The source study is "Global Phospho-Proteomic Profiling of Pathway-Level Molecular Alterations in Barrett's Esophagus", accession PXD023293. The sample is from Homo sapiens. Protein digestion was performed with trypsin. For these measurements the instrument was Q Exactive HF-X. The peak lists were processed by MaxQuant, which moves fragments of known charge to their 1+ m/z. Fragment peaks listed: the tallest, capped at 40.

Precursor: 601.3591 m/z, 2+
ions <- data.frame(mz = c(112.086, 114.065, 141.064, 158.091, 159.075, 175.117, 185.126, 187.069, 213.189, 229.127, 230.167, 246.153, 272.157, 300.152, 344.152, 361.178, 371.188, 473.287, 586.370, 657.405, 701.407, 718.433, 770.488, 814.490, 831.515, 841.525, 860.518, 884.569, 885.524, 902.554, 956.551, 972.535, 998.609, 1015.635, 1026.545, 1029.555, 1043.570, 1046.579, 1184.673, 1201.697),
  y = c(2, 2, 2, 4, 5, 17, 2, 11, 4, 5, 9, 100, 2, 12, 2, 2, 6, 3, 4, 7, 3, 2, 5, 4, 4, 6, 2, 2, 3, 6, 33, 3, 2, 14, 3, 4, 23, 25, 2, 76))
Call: GELALK[TMT6plex]DAR
Estimated confidence: 99%
Mods: a TMT 6/10/11-plex tag on K6 | Calculated monoisotopic mass: 1200.7029 Da | Intensity explained: 82% | Backbone bonds with an ion: 7 of 8 | Measured neutral mass: 1200.704 Da
Fragment matches: {"y1": 175.117, "y2": 246.153, "y3": 361.178, "y4": 718.433, "y5": 831.515, "y6": 902.554, "y7": 1015.635, "b2": 187.069, "b3": 300.152, "b4": 371.188, "b6": 841.525, "b7": 956.551, "y1-NH3": 158.091, "y2-NH3": 229.127, "y3-NH3": 344.152, "y4-NH3": 701.407, "y5-NH3": 814.490, "y6-NH3": 885.524, "y7-NH3": 998.609, "a2": 159.075, "a3": 272.157, "precursor": 1201.697, "int LA": 185.126, "int K[TMT6plex]D": 473.287, "int LK[TMT6plex]D": 586.370, "int ALK[TMT6plex]D": 657.405, "imm. R-NH3": 112.086, "cleaved tag": 230.167}